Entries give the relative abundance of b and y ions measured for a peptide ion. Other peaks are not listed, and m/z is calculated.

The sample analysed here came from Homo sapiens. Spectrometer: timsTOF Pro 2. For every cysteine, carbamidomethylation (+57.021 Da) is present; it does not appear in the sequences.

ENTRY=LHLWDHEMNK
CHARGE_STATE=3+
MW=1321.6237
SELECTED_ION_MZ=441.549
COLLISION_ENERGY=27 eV
#m/z (Th),I,ion
251.15,47,b2+
364.23,43,b3+
387.17,77,y6++
401.70,52,b6++
480.21,70,y7++
521.24,100,y4+
550.31,75,b4+
658.30,42,y5+
665.34,62,b5+
773.32,59,y6+
959.40,41,y7+

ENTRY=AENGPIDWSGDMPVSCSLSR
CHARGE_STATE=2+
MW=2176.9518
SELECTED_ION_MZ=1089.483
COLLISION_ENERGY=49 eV
#m/z (Th),I,ion
262.15,47,y2+
372.15,48,b4+
375.24,37,y3+
462.27,89,y4+
582.29,12,b6+
697.32,55,b7+
709.33,100,y6+
905.45,84,y8+
970.43,23,b9+
1027.45,21,b10+
1036.49,25,y9+
1142.47,19,b11+
1151.52,25,y10+
1208.54,68,y11+
1273.52,42,b12+
1295.57,18,y12+
1469.64,36,b14+
1481.65,60,y13+
1596.68,17,y14+

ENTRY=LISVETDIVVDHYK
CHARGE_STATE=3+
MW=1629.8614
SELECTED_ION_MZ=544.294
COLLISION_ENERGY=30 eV
#m/z (Th),I,ion
447.24,47,y3+
494.76,100,y8++
542.32,30,b5+
545.28,63,y9++
562.26,80,y4+
609.80,50,y10++
661.33,70,y5+
661.35,92,b12++
702.85,61,y12++
758.39,66,b7+
760.40,82,y6+
873.48,38,y7+
1089.56,47,y9+
1218.60,10,y10+

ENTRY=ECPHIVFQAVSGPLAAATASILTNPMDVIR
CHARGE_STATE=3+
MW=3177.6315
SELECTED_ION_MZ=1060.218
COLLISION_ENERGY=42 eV
#m/z (Th),I,ion
637.28,25,b5+
665.36,13,y12++
711.85,91,b13++
730.39,43,y6+
768.39,100,b14++
803.91,55,b15++
839.42,87,b16++
844.43,51,y7+
874.94,83,b17++
883.41,28,b7+
925.47,36,b18++
945.48,78,y8+
1004.50,86,b20++
1058.57,30,y9+
1061.04,6,b21++
1082.51,41,b9+
1117.59,49,b22++
1171.65,56,y10+
1258.68,53,y11+
1271.69,16,y25++

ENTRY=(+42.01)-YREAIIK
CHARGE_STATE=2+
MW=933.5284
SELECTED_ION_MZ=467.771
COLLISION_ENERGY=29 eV
#m/z (Th),I,ion
362.18,60,b2+
373.28,62,y3+
444.32,90,y4+
491.22,100,b3+
562.26,99,b4+
573.36,55,y5+
675.35,49,b5+

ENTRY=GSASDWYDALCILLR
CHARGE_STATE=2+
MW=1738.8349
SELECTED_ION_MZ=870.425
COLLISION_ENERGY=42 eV
#m/z (Th),I,ion
288.20,37,y2+
514.37,33,y4+
604.24,100,b6+
674.40,49,y5+
787.49,43,y6+
858.52,23,y7+
882.33,17,b8+
973.55,18,y8+
1066.45,25,b10+
1136.61,26,y9+
1322.69,19,y10+

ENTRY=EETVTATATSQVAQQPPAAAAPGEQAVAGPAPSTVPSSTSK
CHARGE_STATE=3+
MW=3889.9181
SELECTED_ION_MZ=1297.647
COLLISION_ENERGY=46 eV
#m/z (Th),I,ion
606.31,82,y6+
969.99,100,y21++
1158.60,66,y12+
1173.60,83,y26++
1215.62,86,y13+
1545.74,46,b15+

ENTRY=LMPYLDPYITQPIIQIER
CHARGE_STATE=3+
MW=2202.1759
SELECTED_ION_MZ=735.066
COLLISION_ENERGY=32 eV
#m/z (Th),I,ion
434.77,55,y7++
505.25,35,b4+
545.30,35,y4+
658.39,52,y5+
733.36,57,b6+
735.92,100,y12++
771.47,40,y6+
830.41,45,b7+
868.53,86,y7+
980.03,33,y16++
993.48,46,b8+
996.58,46,y8+

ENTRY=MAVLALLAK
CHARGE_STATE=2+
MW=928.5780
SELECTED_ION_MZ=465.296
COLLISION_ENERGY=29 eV
#m/z (Th),I,ion
203.08,17,b2+
331.23,38,y3+
415.24,29,b4+
444.32,20,y4+
515.36,56,y5+
628.44,65,y6+
727.51,100,y7+
798.54,52,y8+